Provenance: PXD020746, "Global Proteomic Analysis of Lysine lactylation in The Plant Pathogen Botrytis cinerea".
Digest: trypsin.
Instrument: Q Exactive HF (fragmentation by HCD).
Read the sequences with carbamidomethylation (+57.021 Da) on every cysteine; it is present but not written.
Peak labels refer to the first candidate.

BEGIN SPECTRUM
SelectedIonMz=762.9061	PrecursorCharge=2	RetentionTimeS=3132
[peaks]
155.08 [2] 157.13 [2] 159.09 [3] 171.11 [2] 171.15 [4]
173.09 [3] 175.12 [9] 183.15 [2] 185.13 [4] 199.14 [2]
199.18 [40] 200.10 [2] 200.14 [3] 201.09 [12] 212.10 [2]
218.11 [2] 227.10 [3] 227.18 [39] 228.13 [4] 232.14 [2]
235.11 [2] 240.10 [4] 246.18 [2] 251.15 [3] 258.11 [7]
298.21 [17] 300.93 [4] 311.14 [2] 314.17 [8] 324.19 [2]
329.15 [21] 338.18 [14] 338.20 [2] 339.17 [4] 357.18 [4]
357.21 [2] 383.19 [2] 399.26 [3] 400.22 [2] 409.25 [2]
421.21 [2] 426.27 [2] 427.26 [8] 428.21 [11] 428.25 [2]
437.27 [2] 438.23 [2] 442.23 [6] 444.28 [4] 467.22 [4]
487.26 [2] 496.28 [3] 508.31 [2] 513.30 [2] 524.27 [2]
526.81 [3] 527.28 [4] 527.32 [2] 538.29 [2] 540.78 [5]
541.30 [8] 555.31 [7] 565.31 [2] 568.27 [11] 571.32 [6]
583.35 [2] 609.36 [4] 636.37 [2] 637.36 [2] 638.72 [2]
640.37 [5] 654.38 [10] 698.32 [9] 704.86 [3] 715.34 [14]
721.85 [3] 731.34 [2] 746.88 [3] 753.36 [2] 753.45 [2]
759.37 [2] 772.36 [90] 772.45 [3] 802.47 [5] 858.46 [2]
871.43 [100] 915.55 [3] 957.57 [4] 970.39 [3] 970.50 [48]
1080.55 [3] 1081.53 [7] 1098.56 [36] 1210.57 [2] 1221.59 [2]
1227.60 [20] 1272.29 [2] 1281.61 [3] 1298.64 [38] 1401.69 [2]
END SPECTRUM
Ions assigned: 175.12 = y1 +R, 338.18 = y2 +Y, 467.22 = y3 +E, 568.27 = y4 +T, 715.34 = y5 +F, 772.36 = y6 +G, 871.43 = y7 +V, 970.50 = y8 +V, 1098.56 = y9 +Q, 1227.60 = y10 +E, 1298.64 = y11 +A, 227.18 = b2 +LL, 298.21 = b3 +A, 427.26 = b4 +E, 555.31 = b5 +Q, 654.38 = b6 +V, 753.45 = b7 +V, 1080.55 = y9-18, 1081.53 = y9-17, 540.78 = y9-18(2+), 1210.57 = y10-17, 1281.61 = y11-17, 409.25 = b4-18, 538.29 = b5-17, 636.37 = b6-18, 637.36 = b6-17, 199.18 = a2, 399.26 = a4, 527.32 = a5, 157.13 = int(LA-28), 171.15 = int(VV-28), 173.09 = int(AE-28), 185.13 = int(LA), 199.14 = int(VV), 200.14 = int(QV-28), 201.09 = int(AE), 228.13 = int(QV), 240.10 = int(EQ-18), 258.11 = int(EQ), 311.14 = int(AEQ-18), 314.17 = int(LAE), 329.15 = int(AEQ), 339.17 = int(EQV-18), 357.18 = int(EQV), 428.21 = int(AEQV), 442.23 = int(LAEQ)
Assignment: LLAEQVVGFTEYR
ID confidence: 0.99
Other contenders: none found
Modifications: none
Elemental formula: C70H109N17O21
Theoretical neutral mass: 1523.7984 Da
Precursor error: -0.5 ppm
Intensity explained: 81%
Bond coverage: 11 of 12
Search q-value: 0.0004
Neutral mass: 1523.798 Da